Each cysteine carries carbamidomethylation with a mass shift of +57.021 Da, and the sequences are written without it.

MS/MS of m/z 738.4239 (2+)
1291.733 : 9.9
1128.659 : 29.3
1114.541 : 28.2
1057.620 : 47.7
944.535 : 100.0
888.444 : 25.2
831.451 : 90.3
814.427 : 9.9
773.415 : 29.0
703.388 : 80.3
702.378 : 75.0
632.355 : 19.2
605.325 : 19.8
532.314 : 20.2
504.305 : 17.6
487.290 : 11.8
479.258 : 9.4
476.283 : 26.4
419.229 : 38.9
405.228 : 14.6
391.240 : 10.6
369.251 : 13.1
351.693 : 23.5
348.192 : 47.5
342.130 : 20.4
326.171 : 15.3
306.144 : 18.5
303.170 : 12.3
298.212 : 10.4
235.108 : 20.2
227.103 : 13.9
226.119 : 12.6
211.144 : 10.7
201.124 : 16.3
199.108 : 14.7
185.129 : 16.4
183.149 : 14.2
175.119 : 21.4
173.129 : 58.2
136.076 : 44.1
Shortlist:
  LAYALLQAQVVMR, high
Modifications: none
Chemical formula: C67H114N18O17S
Theoretical neutral mass: 1474.8330 Da
Precursor error: +0.2 ppm
Cleavages seen: 9 of 12
Observed mass: 1474.833 Da
Residues whose order the peaks leave open: L1-A2, Q9-V10, V11-M12
Marked peaks:
136.08 Y immonium
175.12 y1
185.13 b2
235.11 AY internal
298.21 ALL internal
306.14 AYA internal
348.19 b3
405.23 y3
419.23 b4
532.31 b5
632.36 y5
703.39 y6
814.43 y7-NH3
831.45 y7
944.54 y8
1057.62 y9
1128.66 y10

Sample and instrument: The origin of the sample is Homo sapiens. Fragmentation by HCD.